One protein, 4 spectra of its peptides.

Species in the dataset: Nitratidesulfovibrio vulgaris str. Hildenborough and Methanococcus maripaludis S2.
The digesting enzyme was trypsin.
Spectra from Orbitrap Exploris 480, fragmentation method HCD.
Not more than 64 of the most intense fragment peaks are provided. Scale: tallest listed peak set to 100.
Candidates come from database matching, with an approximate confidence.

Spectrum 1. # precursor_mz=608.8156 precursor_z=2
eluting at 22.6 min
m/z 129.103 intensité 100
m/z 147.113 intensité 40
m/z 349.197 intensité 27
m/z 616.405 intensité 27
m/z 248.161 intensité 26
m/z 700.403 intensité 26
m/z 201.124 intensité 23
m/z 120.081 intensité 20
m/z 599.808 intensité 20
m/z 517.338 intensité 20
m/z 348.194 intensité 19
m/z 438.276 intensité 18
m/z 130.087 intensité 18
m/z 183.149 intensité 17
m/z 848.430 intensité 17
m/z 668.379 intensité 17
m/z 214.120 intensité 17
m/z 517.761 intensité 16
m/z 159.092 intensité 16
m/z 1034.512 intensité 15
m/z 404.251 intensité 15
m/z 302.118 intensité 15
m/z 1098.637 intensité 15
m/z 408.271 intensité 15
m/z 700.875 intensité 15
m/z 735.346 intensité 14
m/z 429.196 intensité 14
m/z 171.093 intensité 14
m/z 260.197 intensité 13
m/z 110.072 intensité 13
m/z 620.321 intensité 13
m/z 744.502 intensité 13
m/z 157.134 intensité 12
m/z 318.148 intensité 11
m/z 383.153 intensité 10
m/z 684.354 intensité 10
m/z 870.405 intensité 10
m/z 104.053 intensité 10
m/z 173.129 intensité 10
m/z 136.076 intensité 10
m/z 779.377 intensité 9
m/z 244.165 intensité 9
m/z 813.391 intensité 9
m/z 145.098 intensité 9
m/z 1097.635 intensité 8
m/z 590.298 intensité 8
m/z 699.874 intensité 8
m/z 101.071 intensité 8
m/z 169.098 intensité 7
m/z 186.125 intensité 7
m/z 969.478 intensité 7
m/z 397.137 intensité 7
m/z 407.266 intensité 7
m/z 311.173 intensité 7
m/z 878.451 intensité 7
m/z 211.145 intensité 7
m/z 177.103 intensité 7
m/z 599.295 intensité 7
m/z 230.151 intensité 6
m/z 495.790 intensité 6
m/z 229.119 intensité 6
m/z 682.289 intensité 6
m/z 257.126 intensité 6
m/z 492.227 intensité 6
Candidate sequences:
1) (pyro)-QDDMKVIGVTK: 99%
Annotation: 101.071 immonium Q, 104.053 immonium M, 129.103 y1-18, 130.087 y1-17, 147.113 y1, 230.151 y2-18, 248.161 y2, 404.251 y4, 438.276 y8(2+), 495.790 y9(2+), 517.338 y5, 599.808 p-18(2+), 616.405 y6, 682.289 b6-18, 744.502 y7, 813.391 b7, 870.405 b8, 969.478 b9

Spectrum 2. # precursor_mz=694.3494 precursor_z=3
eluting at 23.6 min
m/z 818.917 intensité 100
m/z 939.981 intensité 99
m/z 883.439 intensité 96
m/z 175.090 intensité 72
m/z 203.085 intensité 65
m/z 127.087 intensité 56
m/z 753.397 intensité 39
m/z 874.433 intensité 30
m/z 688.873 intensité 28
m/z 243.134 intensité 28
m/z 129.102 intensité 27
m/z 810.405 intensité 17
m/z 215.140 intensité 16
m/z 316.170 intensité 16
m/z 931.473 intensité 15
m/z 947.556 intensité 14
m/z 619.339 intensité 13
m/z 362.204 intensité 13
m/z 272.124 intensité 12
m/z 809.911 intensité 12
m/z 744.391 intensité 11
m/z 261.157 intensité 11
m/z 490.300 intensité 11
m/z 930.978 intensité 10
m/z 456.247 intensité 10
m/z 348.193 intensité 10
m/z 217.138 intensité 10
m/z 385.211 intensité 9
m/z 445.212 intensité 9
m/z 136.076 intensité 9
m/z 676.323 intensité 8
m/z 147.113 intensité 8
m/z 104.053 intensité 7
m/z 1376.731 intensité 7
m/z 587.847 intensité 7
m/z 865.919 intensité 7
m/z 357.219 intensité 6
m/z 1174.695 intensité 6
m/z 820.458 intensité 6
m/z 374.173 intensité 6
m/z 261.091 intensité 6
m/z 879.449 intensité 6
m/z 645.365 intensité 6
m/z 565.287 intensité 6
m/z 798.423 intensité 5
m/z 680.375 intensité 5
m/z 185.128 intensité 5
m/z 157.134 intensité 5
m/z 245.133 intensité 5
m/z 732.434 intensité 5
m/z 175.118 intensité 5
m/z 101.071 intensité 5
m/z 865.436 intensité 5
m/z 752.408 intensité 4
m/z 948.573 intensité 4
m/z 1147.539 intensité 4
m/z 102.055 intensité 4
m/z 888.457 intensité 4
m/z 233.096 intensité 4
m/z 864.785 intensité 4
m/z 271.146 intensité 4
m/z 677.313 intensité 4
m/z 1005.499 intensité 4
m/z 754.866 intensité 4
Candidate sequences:
1) AMLEMESDNLKSIEKTNK: 99%
Annotation: 102.055 immonium E, 104.053 immonium M, 129.102 y1-18, 147.113 y1, 175.090 a2, 203.085 b2, 215.140 int. LE-28, 217.138 int. ML-28, 233.096 int. EM-28, 243.134 int. LE, 245.133 int. ML, 261.091 int. EM, 261.157 y2, 316.170 b3, 362.204 y3, 374.173 int. MLE, 445.212 b4, 490.300 y4, 587.847 y10(2+), 619.339 y5, 688.873 y12(2+), 732.434 y6, 744.391 y13-18(2+), 753.397 y13(2+), 809.911 y14-18(2+), 810.405 y14-17(2+), 818.917 y14(2+), 874.433 y15-18(2+), 883.439 y15(2+), 930.978 y16-18(2+), 931.473 y16-17(2+), 939.981 y16(2+), 947.556 y8, 1005.499 y17(2+), 1376.731 y12

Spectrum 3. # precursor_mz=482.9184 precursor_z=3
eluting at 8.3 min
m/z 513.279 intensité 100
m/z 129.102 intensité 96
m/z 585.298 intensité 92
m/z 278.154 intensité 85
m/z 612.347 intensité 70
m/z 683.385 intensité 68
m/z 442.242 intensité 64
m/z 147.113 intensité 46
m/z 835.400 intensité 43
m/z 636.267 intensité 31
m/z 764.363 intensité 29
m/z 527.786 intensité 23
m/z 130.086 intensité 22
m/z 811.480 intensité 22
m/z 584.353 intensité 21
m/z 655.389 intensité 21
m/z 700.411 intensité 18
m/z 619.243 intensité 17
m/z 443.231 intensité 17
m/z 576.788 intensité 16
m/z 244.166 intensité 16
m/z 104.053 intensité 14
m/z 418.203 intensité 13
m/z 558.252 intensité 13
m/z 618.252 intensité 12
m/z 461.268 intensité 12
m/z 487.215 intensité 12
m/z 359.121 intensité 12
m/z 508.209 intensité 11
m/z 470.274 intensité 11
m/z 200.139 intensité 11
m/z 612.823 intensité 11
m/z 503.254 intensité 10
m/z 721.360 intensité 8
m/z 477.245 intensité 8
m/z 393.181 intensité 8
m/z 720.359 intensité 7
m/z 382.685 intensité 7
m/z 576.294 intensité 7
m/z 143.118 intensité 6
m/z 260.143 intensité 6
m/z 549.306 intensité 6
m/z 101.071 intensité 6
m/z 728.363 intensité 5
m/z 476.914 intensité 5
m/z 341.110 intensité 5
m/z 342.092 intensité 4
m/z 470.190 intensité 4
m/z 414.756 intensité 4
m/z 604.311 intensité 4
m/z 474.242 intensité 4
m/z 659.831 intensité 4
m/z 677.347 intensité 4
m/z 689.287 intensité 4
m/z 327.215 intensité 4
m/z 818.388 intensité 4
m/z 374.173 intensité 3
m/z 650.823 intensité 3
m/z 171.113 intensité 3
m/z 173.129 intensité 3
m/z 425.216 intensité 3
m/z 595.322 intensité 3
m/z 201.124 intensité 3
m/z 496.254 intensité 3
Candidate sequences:
1) RVADAVAKQDDMK: 99%
Annotation: 101.071 immonium Q, 104.053 immonium M, 129.102 y1-18, 130.086 y1-17, 143.118 int. VA-28, 147.113 y1, 171.113 int. VA, 200.139 int. AK, 260.143 y2-18, 278.154 y2, 327.215 b3, 359.121 int. QDD, 374.173 y6-17(2+), 382.685 y6(2+), 393.181 y3, 418.203 y7(2+), 425.216 b4-17, 442.242 b4, 461.268 b9-18(2+), 470.274 b9(2+), 476.914 p-18(3+), 477.245 p-17(3+), 487.215 int. KQDD, 496.254 b5-17, 503.254 y9(2+), 508.209 y4, 513.279 b5, 527.786 b10(2+), 576.294 b11-18(2+), 576.788 b11-17(2+), 584.353 a6, 585.298 b11(2+), 595.322 b6-17, 612.347 b6, 618.252 y5-18, 619.243 y5-17, 636.267 y5, 650.823 b12(2+), 655.389 a7, 683.385 b7, 764.363 y6, 811.480 b8, 835.400 y7

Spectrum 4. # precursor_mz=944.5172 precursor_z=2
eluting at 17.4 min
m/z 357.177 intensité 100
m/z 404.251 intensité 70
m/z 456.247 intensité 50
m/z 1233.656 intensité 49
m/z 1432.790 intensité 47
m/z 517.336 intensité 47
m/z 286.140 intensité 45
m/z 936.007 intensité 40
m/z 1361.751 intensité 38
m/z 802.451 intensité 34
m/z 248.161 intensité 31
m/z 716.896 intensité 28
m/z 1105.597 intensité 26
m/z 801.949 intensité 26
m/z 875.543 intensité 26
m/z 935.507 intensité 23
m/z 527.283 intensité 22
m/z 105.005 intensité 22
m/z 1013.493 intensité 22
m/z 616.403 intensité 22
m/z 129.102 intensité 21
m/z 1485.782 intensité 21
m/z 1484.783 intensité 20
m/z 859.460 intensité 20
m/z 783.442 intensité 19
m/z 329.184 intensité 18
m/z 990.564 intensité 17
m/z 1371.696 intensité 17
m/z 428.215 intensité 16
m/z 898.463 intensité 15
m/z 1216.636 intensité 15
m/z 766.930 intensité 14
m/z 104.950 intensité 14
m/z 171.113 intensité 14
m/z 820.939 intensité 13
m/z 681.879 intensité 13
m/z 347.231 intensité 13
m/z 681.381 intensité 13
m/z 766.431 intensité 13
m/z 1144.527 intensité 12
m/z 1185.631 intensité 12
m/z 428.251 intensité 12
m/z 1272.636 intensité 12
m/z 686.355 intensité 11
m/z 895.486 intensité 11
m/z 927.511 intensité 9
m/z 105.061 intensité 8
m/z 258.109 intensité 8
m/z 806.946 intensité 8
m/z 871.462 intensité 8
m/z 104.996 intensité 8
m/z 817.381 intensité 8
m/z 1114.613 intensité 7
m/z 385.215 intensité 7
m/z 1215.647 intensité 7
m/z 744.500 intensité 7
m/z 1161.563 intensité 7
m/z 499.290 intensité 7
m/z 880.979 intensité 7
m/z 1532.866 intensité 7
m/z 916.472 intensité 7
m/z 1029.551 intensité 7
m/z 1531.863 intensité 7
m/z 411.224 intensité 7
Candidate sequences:
1) VADAVAKQDDMKVIGVTK: 99%
Annotation: 129.102 y1-18, 171.113 b2, 248.161 y2, 258.109 int. ADA, 286.140 b3, 329.184 a4, 347.231 y3, 357.177 b4, 404.251 y4, 428.251 a5, 456.247 b5, 499.290 a6, 517.336 y5, 527.283 b6, 616.403 y6, 681.381 y12(2+), 681.879 y12(2+)+i, 686.355 b13(2+), 716.896 y13(2+), 744.500 y7, 766.431 y14(2+), 766.930 y14(2+)+i, 783.442 b8, 801.949 y15(2+), 802.451 y15(2+)+i, 820.939 b16(2+), 859.460 y16(2+), 871.462 b17(2+), 875.543 y8, 898.463 b9, 935.507 p-18(2+), 936.007 p-17(2+), 990.564 y9, 1013.493 b10, 1105.597 y10, 1144.527 b11, 1215.647 y11-18, 1216.636 y11-17, 1233.656 y11, 1272.636 b12, 1361.751 y12, 1371.696 b13, 1432.790 y13, 1484.783 b14, 1485.782 b14+i, 1531.863 y14, 1532.866 y14+i

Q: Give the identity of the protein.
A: Glyceraldehyde-3-phosphate dehydrogenase (gap, Q6M0E6, Methanococcus maripaludis).

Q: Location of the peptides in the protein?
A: RVADAVAKQDDMK (15-27), VADAVAKQDDMKVIGVTK (16-33), QDDMKVIGVTK (23-33), AMLEMESDNLKSIEKTNK (317-334).

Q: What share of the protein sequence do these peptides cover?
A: In residues: 37 of 340, or 11%.